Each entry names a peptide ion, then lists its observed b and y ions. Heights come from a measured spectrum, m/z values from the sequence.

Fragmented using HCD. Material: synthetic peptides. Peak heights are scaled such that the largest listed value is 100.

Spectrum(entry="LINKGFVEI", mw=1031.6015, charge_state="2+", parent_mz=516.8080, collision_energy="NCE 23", ions=[(132.102, 45, "y1"), (227.175, 38, "b2"), (261.145, 20, "y2"), (360.213, 4, "y3"), (386.739, 4, "b7^2+"), (451.261, 33, "b8^2+"), (673.403, 14, "b6"), (692.398, 5, "y6"), (772.472, 55, "b7"), (806.441, 100, "y7"), (901.514, 61, "b8"), (919.525, 14, "y8")])

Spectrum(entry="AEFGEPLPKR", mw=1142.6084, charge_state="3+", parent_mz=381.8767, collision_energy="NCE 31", ions=[(175.119, 20, "y1"), (200.637, 4, "y3^2+"), (201.087, 18, "b2"), (305.705, 33, "y5^2+"), (398.737, 5, "y7^2+"), (400.267, 78, "y3"), (513.351, 11, "y4"), (610.404, 100, "y5"), (739.446, 4, "y6"), (796.468, 22, "y7")])

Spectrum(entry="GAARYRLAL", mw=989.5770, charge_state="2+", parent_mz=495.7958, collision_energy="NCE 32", ions=[(129.066, 60, "b2"), (132.102, 60, "y1"), (200.103, 10, "b3"), (203.139, 50, "y2"), (338.188, 100, "b6^2+"), (356.204, 20, "b4"), (394.730, 20, "b7^2+"), (430.248, 40, "b8^2+"), (431.767, 10, "y7^2+"), (472.324, 20, "y4"), (635.388, 90, "y5")])

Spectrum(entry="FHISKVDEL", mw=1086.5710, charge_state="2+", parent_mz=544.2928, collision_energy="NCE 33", ions=[(132.102, 6, "y1"), (243.129, 15, "b4^2+"), (261.145, 2, "y2"), (285.135, 100, "b2"), (376.171, 1, "y3"), (398.219, 20, "b3"), (414.224, 12, "b7^2+"), (470.759, 42, "y8^2+"), (475.240, 2, "y4"), (485.251, 4, "b4"), (603.335, 8, "y5"), (613.346, 3, "b5"), (690.367, 29, "y6"), (712.414, 6, "b6"), (803.451, 33, "y7"), (827.441, 5, "b7"), (940.510, 2, "y8"), (956.484, 1, "b8")])

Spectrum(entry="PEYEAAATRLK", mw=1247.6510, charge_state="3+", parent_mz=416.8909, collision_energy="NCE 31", ions=[(147.113, 38, "y1"), (227.103, 52, "b2"), (259.176, 7, "y4^2+"), (260.197, 5, "y2"), (294.695, 20, "y5^2+"), (330.214, 17, "y6^2+"), (365.732, 11, "y7^2+"), (390.166, 31, "b3"), (416.298, 19, "y3"), (430.253, 6, "y8^2+"), (495.238, 7, "b9^2+"), (511.785, 21, "y9^2+"), (517.346, 64, "y4"), (519.209, 46, "b4"), (576.306, 16, "y10^2+"), (588.383, 100, "y5"), (590.246, 37, "b5"), (659.420, 46, "y6"), (661.283, 7, "b6"), (730.457, 36, "y7"), (859.500, 14, "y8"), (1022.563, 1, "y9")])

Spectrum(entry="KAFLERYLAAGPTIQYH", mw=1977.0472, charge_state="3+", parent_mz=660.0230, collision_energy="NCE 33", ions=[(156.077, 100, "y1"), (200.139, 5, "b2"), (319.140, 23, "y2"), (347.208, 2, "b3"), (379.695, 12, "y6^2+"), (408.206, 2, "y7^2+"), (447.199, 7, "y3"), (460.292, 2, "b4"), (511.295, 4, "b8^2+"), (546.814, 6, "b9^2+"), (560.283, 6, "y4"), (582.332, 5, "b10^2+"), (610.843, 7, "b11^2+"), (659.369, 2, "b12^2+"), (661.330, 6, "y5"), (695.367, 2, "y12^2+"), (709.893, 9, "b13^2+"), (758.383, 7, "y6"), (759.889, 4, "y13^2+"), (766.435, 4, "b14^2+"), (815.405, 9, "y7"), (816.431, 11, "y14^2+"), (830.464, 6, "b15^2+"), (886.442, 5, "y8"), (889.965, 15, "y15^2+"), (925.483, 15, "y16^2+"), (957.479, 4, "y9"), (1092.620, 5, "b9"), (1163.657, 3, "b10"), (1220.679, 3, "b11")])

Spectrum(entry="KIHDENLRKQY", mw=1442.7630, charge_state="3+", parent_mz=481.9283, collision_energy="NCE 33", ions=[(182.081, 16, "y1"), (242.186, 3, "b2"), (379.245, 3, "b3"), (475.756, 5, "y7^2+"), (494.272, 5, "b4"), (503.775, 3, "b8^2+"), (533.270, 11, "y8^2+"), (567.823, 11, "b9^2+"), (594.336, 6, "y4"), (601.799, 100, "y9^2+"), (631.852, 6, "b10^2+"), (658.341, 20, "y10^2+"), (707.420, 3, "y5"), (821.463, 9, "y6"), (950.505, 14, "y7"), (1006.543, 2, "b8"), (1065.532, 31, "y8")])

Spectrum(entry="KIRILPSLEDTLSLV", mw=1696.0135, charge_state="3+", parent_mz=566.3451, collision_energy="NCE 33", ions=[(118.086, 62, "y1"), (231.170, 38, "y2"), (312.731, 2, "b5^2+"), (318.202, 4, "y3"), (361.258, 1, "b6^2+"), (398.287, 2, "b3"), (404.774, 2, "b7^2+"), (461.316, 8, "b8^2+"), (511.371, 2, "b4"), (525.837, 18, "b9^2+"), (583.351, 59, "b10^2+"), (624.456, 23, "b5"), (633.874, 100, "b11^2+"), (690.417, 31, "b12^2+"), (721.508, 1, "b6"), (733.932, 56, "b13^2+"), (790.475, 8, "b14^2+"), (808.540, 3, "b7"), (921.624, 6, "b8"), (1050.667, 6, "b9"), (1165.694, 5, "b10"), (1266.742, 2, "b11")])

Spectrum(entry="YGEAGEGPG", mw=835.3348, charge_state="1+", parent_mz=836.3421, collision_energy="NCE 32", ions=[(173.092, 83, "y2"), (221.092, 31, "b2"), (230.114, 100, "y3"), (350.135, 56, "b3"), (416.178, 19, "y5"), (421.172, 29, "b4"), (478.193, 16, "b5"), (487.215, 20, "y6"), (664.257, 17, "b7")])

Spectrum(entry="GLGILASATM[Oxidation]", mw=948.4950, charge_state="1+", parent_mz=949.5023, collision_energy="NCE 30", ions=[(166.053, 37, "y1"), (171.113, 14, "b2"), (228.134, 31, "b3"), (267.101, 100, "y2"), (338.138, 27, "y3"), (341.218, 57, "b4"), (425.170, 39, "y4"), (454.302, 19, "b5"), (496.207, 32, "y5"), (525.340, 18, "b6"), (609.291, 29, "y6"), (612.372, 13, "b7"), (683.409, 11, "b8"), (784.456, 11, "b9")])

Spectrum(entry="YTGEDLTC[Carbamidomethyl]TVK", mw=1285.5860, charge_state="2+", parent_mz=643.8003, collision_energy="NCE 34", ions=[(147.113, 12, "y1"), (246.181, 7, "y2"), (265.118, 30, "b2"), (322.140, 3, "b3"), (347.229, 15, "y3"), (451.182, 2, "b4"), (507.260, 31, "y4"), (608.307, 45, "y5"), (721.391, 29, "y6"), (836.418, 44, "y7"), (965.461, 14, "y8"), (1022.482, 100, "y9"), (1123.530, 32, "y10")])

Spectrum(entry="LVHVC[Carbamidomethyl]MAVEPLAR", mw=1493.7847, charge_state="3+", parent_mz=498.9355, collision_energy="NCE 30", ions=[(175.119, 10, "y1"), (228.650, 22, "y4^2+"), (246.156, 11, "y2"), (305.163, 3, "b5^2+"), (350.219, 8, "b3"), (359.240, 9, "y3"), (370.683, 4, "b6^2+"), (406.201, 7, "b7^2+"), (449.287, 7, "b4"), (456.293, 100, "y4"), (585.336, 35, "y5"), (609.318, 16, "b5"), (684.404, 21, "y6"), (740.358, 16, "b6"), (755.441, 4, "y7"), (811.395, 40, "b7"), (910.464, 13, "b8"), (1039.506, 2, "b9")])

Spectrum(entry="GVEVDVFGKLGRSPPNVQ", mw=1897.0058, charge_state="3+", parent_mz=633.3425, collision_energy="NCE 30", ions=[(147.076, 100, "y1"), (157.097, 53, "b2"), (246.145, 23, "y2"), (286.140, 37, "b3"), (385.208, 6, "b4"), (457.241, 4, "y4"), (500.235, 11, "b5"), (554.293, 12, "y5"), (576.828, 5, "y11^2+"), (599.304, 10, "b6"), (641.325, 3, "y6"), (650.362, 13, "y12^2+"), (699.896, 10, "y13^2+"), (721.394, 2, "b14^2+"), (746.372, 3, "b7"), (757.410, 25, "y14^2+"), (797.426, 2, "y7"), (806.944, 25, "y15^2+"), (826.941, 54, "b16^2+"), (854.448, 14, "y8"), (871.465, 35, "y16^2+"), (876.476, 15, "b17^2+"), (967.532, 8, "y9"), (1044.572, 1, "b10"), (1101.594, 1, "b11"), (1152.648, 5, "y11"), (1257.695, 1, "b12"), (1299.717, 3, "y12"), (1344.727, 1, "b13")])

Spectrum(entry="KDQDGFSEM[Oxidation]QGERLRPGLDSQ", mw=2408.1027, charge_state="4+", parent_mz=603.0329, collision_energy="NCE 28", ions=[(147.076, 53, "y1"), (234.108, 16, "y2"), (244.129, 5, "b2"), (389.672, 5, "b7^2+"), (487.215, 11, "b4"), (544.236, 37, "b5"), (614.326, 16, "y11^2+"), (678.355, 21, "y12^2+"), (687.665, 11, "b18^3+"), (691.305, 21, "b6"), (726.008, 79, "b19^3+"), (751.873, 32, "y13^2+"), (755.018, 100, "b20^3+"), (761.010, 26, "y20^3+"), (816.394, 11, "y14^2+"), (859.910, 37, "y15^2+")])